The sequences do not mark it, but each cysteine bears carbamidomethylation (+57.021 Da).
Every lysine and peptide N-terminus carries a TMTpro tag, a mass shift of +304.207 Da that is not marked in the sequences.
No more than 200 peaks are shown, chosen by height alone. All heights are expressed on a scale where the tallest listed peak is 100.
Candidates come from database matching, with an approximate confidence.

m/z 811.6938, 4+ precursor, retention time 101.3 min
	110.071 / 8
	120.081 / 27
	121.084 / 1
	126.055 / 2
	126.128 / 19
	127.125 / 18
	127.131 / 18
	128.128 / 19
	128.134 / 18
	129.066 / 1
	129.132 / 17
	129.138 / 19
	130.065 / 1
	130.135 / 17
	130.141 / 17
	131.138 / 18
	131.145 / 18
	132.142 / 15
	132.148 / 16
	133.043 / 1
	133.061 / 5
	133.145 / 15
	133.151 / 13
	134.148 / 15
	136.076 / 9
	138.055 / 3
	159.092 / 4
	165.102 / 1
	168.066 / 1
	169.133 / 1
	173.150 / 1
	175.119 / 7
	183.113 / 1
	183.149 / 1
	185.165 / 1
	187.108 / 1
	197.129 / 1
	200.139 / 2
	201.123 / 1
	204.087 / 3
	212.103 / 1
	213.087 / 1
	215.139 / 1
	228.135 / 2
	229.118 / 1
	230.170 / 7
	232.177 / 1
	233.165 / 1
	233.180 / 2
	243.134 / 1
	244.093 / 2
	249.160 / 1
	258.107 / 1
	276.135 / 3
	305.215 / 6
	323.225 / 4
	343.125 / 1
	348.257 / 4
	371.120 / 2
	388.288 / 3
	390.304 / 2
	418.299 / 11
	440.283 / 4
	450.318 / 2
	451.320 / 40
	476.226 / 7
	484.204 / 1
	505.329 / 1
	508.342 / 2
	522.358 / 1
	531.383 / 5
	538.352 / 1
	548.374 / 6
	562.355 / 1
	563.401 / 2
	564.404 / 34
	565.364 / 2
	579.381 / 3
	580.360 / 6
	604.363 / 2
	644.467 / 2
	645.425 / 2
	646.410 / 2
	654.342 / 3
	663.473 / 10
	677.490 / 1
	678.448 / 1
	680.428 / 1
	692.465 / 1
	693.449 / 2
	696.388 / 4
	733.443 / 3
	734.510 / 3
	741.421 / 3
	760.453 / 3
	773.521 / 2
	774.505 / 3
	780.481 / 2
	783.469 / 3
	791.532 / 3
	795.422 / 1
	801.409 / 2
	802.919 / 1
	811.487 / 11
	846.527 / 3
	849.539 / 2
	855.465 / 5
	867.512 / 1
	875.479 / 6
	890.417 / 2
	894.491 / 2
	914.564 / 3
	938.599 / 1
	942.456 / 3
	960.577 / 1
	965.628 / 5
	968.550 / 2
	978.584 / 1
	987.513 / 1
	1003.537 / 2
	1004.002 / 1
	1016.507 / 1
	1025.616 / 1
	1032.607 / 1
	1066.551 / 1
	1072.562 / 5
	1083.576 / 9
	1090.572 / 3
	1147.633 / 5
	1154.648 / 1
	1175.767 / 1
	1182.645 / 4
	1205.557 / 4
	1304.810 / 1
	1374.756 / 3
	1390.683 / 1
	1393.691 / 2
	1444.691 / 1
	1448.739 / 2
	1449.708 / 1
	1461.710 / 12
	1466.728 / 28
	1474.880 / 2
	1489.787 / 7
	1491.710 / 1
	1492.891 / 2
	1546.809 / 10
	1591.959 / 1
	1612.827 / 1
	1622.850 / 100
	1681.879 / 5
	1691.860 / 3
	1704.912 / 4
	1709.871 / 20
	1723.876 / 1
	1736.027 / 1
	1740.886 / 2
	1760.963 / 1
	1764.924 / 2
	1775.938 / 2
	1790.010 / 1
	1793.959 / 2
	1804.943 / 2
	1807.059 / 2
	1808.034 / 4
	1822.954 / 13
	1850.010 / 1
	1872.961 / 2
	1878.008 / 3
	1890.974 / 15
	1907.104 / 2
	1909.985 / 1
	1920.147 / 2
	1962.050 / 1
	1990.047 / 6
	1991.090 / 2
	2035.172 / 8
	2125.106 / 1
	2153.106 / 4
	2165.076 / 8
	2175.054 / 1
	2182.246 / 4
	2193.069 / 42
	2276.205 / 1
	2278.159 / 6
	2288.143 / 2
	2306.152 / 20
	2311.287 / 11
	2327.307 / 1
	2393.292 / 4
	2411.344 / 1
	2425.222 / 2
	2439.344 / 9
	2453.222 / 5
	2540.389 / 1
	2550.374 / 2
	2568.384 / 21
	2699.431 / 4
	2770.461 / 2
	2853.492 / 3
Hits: {"IYDMDKDGYISN(-17.03)GELFQVLK": 0.70}
Precursor neutral mass: 3242.746 Da
Peak assignments: y1 451.320 | y2 564.404 | y3 663.473 | y4 791.532 | y5 938.599 | b1 418.299 | b3 696.388 | b5 942.456 | b6 1374.756 | b7 1489.787 | b8 1546.809 | b9 1709.871 | b10 1822.954 | b11 1909.985 | b12++ 1004.002 | b14 2193.069 | b15 2306.152 | b16 2453.222 | y4-H2O 773.521 | y4-NH3 774.505 | b9-H2O 1691.860 | b10-H2O 1804.943 | b14-H2O 2175.054 | b15-H2O 2288.143 | a1 390.304 | a9 1681.879 | a14 2165.076 | a15 2278.159 | a16 2425.222 | SN(-17.03)GE internal 371.120 | immonium F 120.081 | immonium Y 136.076 | intact tag 305.215 | reporter 126.128 | reporter 127.125 | reporter 127.131 | reporter 128.128 | reporter 128.134 | reporter 129.132 | reporter 129.138 | reporter 130.135 | reporter 130.141 | reporter 131.138 | reporter 131.145 | reporter 132.142 | reporter 132.148 | reporter 133.145 | reporter 133.151 | reporter 134.148 | immonium F 13C 121.084

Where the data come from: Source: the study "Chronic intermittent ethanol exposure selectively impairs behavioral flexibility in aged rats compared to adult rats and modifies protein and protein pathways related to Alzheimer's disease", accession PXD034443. Sample source (organism): Rattus norvegicus. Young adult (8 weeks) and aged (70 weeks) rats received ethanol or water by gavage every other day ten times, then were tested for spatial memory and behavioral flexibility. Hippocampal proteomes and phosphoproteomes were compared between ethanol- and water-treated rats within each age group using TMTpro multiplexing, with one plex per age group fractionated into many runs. The proteins underwent trypsin digestion. Analysis was carried out on Q Exactive HF.